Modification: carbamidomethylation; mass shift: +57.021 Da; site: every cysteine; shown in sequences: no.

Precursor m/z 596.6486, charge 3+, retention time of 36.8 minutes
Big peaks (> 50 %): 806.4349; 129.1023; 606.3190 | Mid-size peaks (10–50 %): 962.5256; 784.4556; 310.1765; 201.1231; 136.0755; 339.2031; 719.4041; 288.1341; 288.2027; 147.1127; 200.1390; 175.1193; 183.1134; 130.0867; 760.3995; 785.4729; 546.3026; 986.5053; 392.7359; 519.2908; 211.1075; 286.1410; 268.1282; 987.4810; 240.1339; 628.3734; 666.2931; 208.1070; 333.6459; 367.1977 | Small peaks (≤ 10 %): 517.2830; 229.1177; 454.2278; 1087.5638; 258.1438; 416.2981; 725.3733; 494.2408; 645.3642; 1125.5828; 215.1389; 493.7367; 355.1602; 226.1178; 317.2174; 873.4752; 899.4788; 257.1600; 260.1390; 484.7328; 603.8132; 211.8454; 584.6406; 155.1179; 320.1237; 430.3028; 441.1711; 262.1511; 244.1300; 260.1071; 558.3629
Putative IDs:
1. QPLPQHTSDPEQLGLK - 99%
Elemental formula: C78H126N22O26 | Monoisotopic mass: 1786.9214 Da | Mass error: +1.5 ppm | Matched intensity: 30% | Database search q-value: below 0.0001 | Organism: Mus musculus | Measured neutral mass: 1786.924 Da | Residues the ladder does not order: Q1-P2, P4-H6, P10-E11, G14-L15
Ions assigned: 147.1127 y1 | 317.2174 y3 | 430.3028 y4 | 558.3629 y5 | 784.4556 y7 | 392.7359 y7++ | 899.4788 y8 | 986.5053 y9 | 1087.5638 y10 | 725.3733 y13++ | 226.1178 b2 | 339.2031 b3 | 129.1023 y1-H2O | 130.0867 y1-NH3 | 603.8132 y11-H2O++ | 208.1070 b2-H2O | 546.3026 b5-H2O | 493.7367 b9-H2O++ | 355.1602 internal-PEQ | 441.1711 internal-HTSD | 494.2408 b9-H2O++ isotope
Likely co-fragmented peptide: EVGVSISGSTVR [z=2] - 175.1193 y1 | 229.1177 b2 | 286.1410 b3 | 519.2908 y5 | 606.3190 y6 | 719.4041 y7 | 806.4349 y8 | 962.5256 y10

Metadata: This sample is of Mus musculus origin. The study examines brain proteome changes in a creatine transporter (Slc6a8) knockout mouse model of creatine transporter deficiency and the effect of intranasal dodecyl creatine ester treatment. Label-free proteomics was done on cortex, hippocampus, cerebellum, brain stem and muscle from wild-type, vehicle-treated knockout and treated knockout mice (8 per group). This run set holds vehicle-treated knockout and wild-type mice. The digest was prepared with trypsin. Peptides were fragmented with HCD and the spectra were recorded on Q Exactive HF.